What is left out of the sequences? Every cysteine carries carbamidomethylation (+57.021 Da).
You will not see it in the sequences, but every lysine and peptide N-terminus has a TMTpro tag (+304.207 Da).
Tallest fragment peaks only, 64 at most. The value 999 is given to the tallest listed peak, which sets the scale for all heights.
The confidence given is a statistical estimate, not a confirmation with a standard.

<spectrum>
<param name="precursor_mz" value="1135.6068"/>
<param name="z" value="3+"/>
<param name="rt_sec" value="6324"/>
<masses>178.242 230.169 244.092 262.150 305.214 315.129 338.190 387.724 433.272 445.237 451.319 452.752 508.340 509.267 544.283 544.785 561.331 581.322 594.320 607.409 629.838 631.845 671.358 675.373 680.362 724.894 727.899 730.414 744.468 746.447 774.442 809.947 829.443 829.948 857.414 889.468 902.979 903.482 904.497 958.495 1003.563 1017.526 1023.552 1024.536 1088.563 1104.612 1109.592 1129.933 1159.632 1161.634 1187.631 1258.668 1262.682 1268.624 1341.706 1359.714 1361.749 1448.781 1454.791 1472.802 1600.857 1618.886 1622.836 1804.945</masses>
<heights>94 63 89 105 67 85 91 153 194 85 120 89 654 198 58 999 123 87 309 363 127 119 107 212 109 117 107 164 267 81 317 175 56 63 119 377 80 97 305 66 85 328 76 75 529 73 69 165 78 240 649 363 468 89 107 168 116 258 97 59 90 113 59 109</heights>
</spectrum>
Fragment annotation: y1 = 451.32, y2 = 508.34, y3 = 607.41, y4 = 744.47, y5 = 904.50, y5++ = 452.75, y6 = 1003.56, y7 = 1104.61, y8 = 1161.63, y8++ = 581.32, y9 = 1262.68, y9++ = 631.85, y10 = 1361.75, y11 = 1448.78, y11++ = 724.89, y13 = 1618.89, y13++ = 809.95, y15 = 1804.95, y15++ = 902.98, y17++ = 1023.55, y19++ = 1109.59, b1 = 433.27, b2 = 561.33, b3 = 675.37, b4 = 774.44, b5 = 889.47, b6 = 1017.53, b7 = 1088.56, b8 = 1187.63, b9 = 1258.67, b10 = 1359.71, b11 = 1472.80, b12 = 1600.86, y16-NH3++ = 958.50, b10-H2O = 1341.71, b11-H2O = 1454.79, a4 = 746.45, a8 = 1159.63, precursor-NH3+++ = 1129.93, internal-DQ = 244.09, internal-DQA = 315.13, tag ion = 305.21, y15++ isotope = 903.48
Peptide call: QQNVDQAVATLQGEGLSVTGTVCHVGK
Probability correct: 99%
Modified residues: only the fixed ones | Calculated monoisotopic mass: 3403.8015 Da | Precursor mass error: -0.9 ppm | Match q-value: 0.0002

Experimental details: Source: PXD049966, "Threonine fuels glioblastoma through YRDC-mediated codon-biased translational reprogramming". In terms of species, the sample is from Homo sapiens. Sample details: strain: GSC456; material: glioblastoma stem cells; health: glioblastoma; fraction: 04. Protease: trypsin. Mass spectrometer: Orbitrap Fusion Lumos. Fragmentation method: HCD.